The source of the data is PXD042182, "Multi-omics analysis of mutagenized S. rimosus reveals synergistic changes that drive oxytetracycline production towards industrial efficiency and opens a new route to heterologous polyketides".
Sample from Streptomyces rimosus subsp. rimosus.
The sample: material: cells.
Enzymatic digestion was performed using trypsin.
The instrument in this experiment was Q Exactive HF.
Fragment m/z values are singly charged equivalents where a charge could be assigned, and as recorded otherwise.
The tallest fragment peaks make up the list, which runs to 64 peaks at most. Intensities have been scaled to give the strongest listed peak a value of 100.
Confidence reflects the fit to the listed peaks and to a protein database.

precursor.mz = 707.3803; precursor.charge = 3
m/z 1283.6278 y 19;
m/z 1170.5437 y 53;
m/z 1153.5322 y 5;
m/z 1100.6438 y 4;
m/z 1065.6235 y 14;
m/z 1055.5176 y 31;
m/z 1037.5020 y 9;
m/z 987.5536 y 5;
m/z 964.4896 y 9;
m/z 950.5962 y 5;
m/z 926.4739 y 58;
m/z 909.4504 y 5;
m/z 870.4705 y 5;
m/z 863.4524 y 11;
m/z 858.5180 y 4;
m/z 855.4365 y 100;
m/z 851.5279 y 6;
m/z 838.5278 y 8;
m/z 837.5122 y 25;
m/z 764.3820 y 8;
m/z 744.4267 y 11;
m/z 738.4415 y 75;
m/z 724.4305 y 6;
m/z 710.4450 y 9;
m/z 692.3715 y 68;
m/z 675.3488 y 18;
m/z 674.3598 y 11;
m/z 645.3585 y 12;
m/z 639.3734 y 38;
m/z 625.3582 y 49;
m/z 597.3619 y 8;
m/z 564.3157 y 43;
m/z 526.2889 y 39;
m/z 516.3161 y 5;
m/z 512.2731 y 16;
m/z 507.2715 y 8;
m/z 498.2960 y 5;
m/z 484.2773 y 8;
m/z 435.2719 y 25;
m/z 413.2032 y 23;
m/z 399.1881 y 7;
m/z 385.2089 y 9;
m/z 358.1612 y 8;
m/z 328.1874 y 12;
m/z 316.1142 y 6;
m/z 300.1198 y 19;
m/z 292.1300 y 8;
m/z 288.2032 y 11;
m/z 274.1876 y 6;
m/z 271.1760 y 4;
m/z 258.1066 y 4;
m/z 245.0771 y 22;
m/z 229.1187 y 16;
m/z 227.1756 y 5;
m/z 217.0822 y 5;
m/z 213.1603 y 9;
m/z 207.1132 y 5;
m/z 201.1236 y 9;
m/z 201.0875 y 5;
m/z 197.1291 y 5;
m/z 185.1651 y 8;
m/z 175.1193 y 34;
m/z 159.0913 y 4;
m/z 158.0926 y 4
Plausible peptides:
#1 VPSDILIVLDEAYQEFIR - confident
Formula: C98H154N22O30 | Theoretical neutral mass: 2119.1201 Da | Precursor mass error: -0.5 ppm | Matched intensity: 87% | Taxon: Streptomyces rimosus | Observed mass: 2119.119 Da
Fragment assignments: y6 (855.44); b7 (738.44); y5 (692.37); y7 (926.47); y9 (1170.54); b6 (625.36); y4 (564.32); int(PSDIL) (526.29); int(PSDILI) (639.37); y1 (175.12); y8 (1055.52); y3 (435.27); b8 (837.51); int(PSDI) (413.20); int(DE) (245.08); y10 (1283.63); int(PSD) (300.12); y5-NH3 (675.35); int(DI) (229.12); b5 (512.27); b10 (1065.62); int(VLD) (328.19); y5-H2O (674.36); y2 (288.20); a7 (710.45); int(DI-CO) (201.12); y8-H2O (1037.50); int(IV) (213.16); int(YQ) (292.13); a6 (597.36); int(IV-CO) (185.17); int(LDE) (358.16); a5 (484.28); b4 (399.19); int(DEA) (316.11); b9 (950.60); int(EA) (201.09); int(DE-CO) (217.08); b2 (197.13); y7-NH3 (909.45); int(IL) (227.18); y2-NH3 (271.18); y1-NH3 (158.09); int(QE) (258.11)